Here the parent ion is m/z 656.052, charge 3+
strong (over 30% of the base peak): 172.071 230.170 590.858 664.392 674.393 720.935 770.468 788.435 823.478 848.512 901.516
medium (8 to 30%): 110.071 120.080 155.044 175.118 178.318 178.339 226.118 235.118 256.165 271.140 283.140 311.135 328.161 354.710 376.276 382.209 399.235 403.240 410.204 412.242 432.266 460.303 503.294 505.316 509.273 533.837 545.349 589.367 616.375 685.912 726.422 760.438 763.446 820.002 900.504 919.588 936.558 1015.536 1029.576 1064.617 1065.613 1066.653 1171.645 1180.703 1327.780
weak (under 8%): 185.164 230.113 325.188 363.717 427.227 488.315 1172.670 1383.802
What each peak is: y1 +K[TMT6plex] (376.276) | y2 +E (505.316) | y4 +GK[TMT6plex] (919.588) | y4(2+) (460.303) | y5(2+) +F (533.837) | y6 +N (1180.703) | y6(2+) (590.858) | y7 +F (1327.780) | y7(2+) (664.392) | y8(2+) +L (720.935) | y9(2+) +V (770.468) | y10(2+) +V (820.002) | y11(2+) +G (848.512) | b2 +GN (172.071) | b3 +V (271.140) | b4 +G (328.161) | b5 +V (427.227) | b2-NH3 (155.044) | b4-NH3 (311.135) | b5-NH3 (410.204) | b6-NH3 (509.273) | a5 (399.235) | internal VGV (256.165) | imm. F (120.080) | intact tag (230.170)
Interpretation: GNVGVVLFNFGK[TMT6plex]EK[TMT6plex]
Confidence in the match: almost certain, 99%
Next best: -
Elemental formula: C86[13C]8H150N20[15N]2O23
Bond coverage: 11 of 13
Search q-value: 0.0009
Species: Homo sapiens
Residues the ladder does not order: G1-N2, G11-K12

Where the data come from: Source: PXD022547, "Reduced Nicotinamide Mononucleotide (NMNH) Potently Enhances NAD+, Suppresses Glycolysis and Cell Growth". Organism: Homo sapiens. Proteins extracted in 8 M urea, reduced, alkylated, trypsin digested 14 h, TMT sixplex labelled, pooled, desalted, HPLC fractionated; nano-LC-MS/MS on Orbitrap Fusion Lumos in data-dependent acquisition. Experimental condition: material: cultured cells. Protein cleavage by trypsin. Acquisition: HCD on Orbitrap Fusion Lumos.